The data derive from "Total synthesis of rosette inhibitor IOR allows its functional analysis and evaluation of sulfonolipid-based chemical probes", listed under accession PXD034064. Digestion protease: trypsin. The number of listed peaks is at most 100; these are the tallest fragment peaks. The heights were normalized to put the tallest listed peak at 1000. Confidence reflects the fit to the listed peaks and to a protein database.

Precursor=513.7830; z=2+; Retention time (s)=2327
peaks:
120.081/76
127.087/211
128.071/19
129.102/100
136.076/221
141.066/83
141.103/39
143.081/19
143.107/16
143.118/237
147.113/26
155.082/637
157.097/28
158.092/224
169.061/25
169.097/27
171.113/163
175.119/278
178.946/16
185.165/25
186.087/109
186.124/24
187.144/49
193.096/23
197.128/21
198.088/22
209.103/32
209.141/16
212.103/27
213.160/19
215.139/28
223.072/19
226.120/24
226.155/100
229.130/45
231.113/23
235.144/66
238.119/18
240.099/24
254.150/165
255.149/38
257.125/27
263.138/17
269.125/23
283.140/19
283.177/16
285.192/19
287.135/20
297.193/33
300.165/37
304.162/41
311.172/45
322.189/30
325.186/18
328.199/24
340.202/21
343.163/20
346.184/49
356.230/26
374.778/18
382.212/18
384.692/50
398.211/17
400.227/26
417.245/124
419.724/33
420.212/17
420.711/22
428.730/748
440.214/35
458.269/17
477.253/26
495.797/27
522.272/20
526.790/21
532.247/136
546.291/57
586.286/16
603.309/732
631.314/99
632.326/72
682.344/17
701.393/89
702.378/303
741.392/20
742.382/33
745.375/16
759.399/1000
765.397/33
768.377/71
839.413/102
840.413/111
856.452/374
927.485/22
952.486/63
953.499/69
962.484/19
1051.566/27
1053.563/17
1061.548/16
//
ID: VAPGVGEIER (secure, 99%)
Formula: C44H75N13O15
Theoretical neutral mass: 1025.5506 Da
Mass error: +0.9 ppm
Intensity explained: 68%
Backbone bonds with an ion: 9 of 9
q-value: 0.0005
Precursor neutral mass: 1025.551 Da
Peak annotations: y1 = 175.119 | y2 = 304.162 | y3 = 417.245 | y4 = 546.291 | y5 = 603.309 | y6 = 702.378 | y7 = 759.399 | y8 = 856.452 | y8²⁺ = 428.730 | y9 = 927.485 | b2 = 171.113 | b4 = 325.186 | y1-NH3 = 158.092 | y2-NH3 = 287.135 | y5-NH3 = 586.286 | y7-H2O = 741.392 | y8-H2O²⁺ = 419.724 | y8-NH3²⁺ = 420.212 | a2 = 143.118 | a4 = 297.193 | internal PG-CO = 127.087 | internal GV-CO = 129.102 | internal AP-CO = 141.103 | internal PG = 155.082 | internal GV = 157.097 | internal AP = 169.097 | internal APG = 226.120 | internal PGV = 254.150 | internal PGVG = 311.172 | internal GVGE = 343.163 | internal PGVGE = 440.214